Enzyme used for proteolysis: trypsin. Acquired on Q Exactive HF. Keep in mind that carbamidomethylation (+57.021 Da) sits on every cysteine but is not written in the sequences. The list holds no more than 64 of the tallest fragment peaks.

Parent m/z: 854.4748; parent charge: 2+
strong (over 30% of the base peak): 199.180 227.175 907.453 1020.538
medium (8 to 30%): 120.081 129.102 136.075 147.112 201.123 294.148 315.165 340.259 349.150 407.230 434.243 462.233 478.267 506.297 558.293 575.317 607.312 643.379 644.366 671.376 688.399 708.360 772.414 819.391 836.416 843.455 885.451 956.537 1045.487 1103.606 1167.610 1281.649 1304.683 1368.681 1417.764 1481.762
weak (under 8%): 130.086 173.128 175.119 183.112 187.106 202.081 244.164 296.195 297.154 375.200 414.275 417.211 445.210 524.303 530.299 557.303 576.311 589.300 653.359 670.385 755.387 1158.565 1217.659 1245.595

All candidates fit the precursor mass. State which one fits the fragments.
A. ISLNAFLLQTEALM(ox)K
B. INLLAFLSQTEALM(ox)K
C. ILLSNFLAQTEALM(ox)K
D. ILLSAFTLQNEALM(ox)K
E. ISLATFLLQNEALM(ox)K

C

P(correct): 99%
Annotated peaks: 227.18 is b2; 199.18 is a2; 907.45 is y8; 1020.54 is y9; 843.46 is y8-CH4SO; 1368.68 is y12; 708.36 is y6; 956.54 is y9-CH4SO; 836.42 is y7; 478.27 is y4; 294.15 is y2; 120.08 is F immonium; 1167.61 is y10; 462.23 is internal LSNF; 1304.68 is y12-CH4SO; 407.23 is y3; 340.26 is b3; 129.10 is y1-H2O; 349.15 is internal SNF; 1281.65 is y11; 1103.61 is y10-CH4SO; 1481.76 is y13; 671.38 is b6-NH3; 201.12 is internal LS; 688.40 is b6; 147.11 is y1; 607.31 is y5; 772.41 is y7-CH4SO; 315.17 is internal LSN; 1417.76 is y13-CH4SO; 819.39 is y7-NH3; 173.13 is internal LS-CO; 202.08 is internal SN; 183.11 is internal LS-H2O; 375.20 is internal NFL; 524.30 is b5-NH3; 297.15 is internal LSN-H2O; 670.39 is b6-H2O; 130.09 is y1-NH3; 589.30 is y5-H2O
Likely also present: DVFTSICPQAWVER, 2+, precursor 854.41. Ions: 175.12 is y1; 885.45 is y7; 1045.49 is y8; 1158.57 is y9; 1245.60 is y10